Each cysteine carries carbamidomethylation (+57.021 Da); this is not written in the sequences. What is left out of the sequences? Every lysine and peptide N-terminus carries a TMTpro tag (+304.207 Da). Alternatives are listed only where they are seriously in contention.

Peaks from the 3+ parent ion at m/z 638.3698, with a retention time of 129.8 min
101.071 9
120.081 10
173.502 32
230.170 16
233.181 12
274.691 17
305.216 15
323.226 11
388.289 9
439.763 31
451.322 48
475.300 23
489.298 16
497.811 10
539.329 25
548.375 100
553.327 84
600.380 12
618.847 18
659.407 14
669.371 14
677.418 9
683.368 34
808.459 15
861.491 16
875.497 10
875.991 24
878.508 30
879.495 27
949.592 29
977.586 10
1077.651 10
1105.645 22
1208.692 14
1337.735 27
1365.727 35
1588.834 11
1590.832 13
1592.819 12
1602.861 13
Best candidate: RGVFNVQMEPK (99%)
Mods: only the fixed ones | Formula: C73[13C]14H143N19[15N]4O22S | Monoisotopic mass: 1912.0850 Da | Bond coverage: 6 of 10 | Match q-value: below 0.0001 | Source protein: Eukaryotic translation initiation factor 2 subunit 1 (Eif2s1, Q6ZWX6) | Residues: 266-276 | Measured neutral mass: 1912.088 Da | Order taken from the database: R1-N5
Interpreted peaks:
y2: 548.375
b7++: 553.327
y1: 451.322
b9: 1365.727
b9++: 683.368
b5++: 439.763
a6: 949.592
a9: 1337.735
b7: 1105.645
b8++: 618.847
y2++: 274.691
b6++: 489.298
b5-NH3: 861.491
y4: 808.459
cleaved tag: 305.216
y3-H2O: 659.407
b3-NH3: 600.380
b6: 977.586
imm. F: 120.081
a7: 1077.651
y3: 677.418
imm. Q: 101.071

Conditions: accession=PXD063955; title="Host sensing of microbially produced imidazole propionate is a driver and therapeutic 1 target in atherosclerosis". Sample organism: Mus musculus. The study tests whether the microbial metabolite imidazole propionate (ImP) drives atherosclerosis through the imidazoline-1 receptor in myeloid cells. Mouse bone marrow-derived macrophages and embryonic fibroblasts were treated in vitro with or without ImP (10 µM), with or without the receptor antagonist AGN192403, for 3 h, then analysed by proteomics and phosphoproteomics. The proteins had been digested by trypsin. Instrument = Orbitrap Fusion; fragmentation = HCD.